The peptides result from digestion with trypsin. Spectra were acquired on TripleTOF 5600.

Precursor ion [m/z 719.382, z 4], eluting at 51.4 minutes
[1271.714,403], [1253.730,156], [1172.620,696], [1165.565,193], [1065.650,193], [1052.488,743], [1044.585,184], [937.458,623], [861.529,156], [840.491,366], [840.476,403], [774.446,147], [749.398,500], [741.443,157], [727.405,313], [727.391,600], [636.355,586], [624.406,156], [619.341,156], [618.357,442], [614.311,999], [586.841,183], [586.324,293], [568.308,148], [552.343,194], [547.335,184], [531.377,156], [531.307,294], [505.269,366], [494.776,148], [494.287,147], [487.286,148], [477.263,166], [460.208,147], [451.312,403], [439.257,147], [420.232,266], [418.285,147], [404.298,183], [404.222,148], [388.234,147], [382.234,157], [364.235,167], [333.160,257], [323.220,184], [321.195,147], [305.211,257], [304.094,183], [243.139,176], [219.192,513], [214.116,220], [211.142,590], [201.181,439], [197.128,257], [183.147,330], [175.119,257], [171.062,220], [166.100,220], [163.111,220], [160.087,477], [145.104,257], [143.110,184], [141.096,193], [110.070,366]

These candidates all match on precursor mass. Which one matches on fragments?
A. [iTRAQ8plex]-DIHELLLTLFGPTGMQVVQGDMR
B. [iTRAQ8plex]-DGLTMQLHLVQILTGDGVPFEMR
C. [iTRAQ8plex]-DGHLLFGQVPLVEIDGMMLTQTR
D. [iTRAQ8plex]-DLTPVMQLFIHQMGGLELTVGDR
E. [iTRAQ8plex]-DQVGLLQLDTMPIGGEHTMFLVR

Which one? C, [iTRAQ8plex]-DGHLLFGQVPLVEIDGMMLTQTR.

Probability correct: 0.99
Assignments:
175.119: y1
404.222: y3
505.269: y4
618.357: y5
749.398: y6
937.458: y8
1052.488: y9
1165.565: y10
420.232: b1
477.263: b2
614.311: b3
727.405: b4
840.491: b5
494.287: b6^2+
1044.585: b7
1172.620: b8
1271.714: b9
636.355: b9^2+
586.324: a3
197.128: internal VP
304.094: internal DGM
364.235: internal HLL
439.257: internal PLVE
552.343: internal PLVEI
110.070: imm. H
305.211: cleaved tag